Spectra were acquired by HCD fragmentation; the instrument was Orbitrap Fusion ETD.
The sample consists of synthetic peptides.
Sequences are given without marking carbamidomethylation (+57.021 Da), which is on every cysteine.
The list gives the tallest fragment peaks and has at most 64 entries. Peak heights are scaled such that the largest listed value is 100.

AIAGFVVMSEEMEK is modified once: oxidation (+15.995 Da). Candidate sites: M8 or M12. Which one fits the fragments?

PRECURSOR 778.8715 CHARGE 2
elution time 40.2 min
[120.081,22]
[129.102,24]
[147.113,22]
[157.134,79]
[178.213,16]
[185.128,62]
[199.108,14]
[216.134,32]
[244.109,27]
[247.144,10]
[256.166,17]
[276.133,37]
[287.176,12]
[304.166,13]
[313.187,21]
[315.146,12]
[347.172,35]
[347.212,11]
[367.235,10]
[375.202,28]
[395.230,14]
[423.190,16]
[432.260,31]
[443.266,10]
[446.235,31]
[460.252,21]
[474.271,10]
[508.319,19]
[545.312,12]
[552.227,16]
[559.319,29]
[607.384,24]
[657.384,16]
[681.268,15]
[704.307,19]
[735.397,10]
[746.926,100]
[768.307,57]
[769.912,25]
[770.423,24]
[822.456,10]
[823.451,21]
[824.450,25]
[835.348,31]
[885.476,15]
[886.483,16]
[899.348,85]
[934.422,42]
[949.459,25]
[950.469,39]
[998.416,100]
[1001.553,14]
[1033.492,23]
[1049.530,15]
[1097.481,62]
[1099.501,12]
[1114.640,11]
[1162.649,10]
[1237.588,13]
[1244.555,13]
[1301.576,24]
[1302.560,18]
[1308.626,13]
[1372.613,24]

Modification site M12, peptide AIAGFVVMSEEM(+15.99)EK. The site that agrees with y3 at 423.190, y4 at 552.227 and y6 at 768.307 is M12 and not M8.

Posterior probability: 0.99
Fragment assignments: 120.081: imm F, 129.102: y1-H2O, 147.113: y1, 157.134: a2, 185.128: b2, 247.144: FV internal, 256.166: b3, 276.133: AGF internal, 304.166: GFV internal, 313.187: b4, 375.202: AGFV internal, 423.190: y3, 432.260: a5, 460.252: b5, 552.227: y4, 559.319: b6, 681.268: y5, 704.307: y6-CH4SO, 768.307: y6, 835.348: y7-CH4SO, 899.348: y7, 934.422: y8-CH4SO, 998.416: y8, 1033.492: y9-CH4SO, 1097.481: y9, 1237.588: y11-CH4SO, 1244.555: y10, 1301.576: y11, 1302.560: y11 13C, 1308.626: y12-CH4SO, 1372.613: y12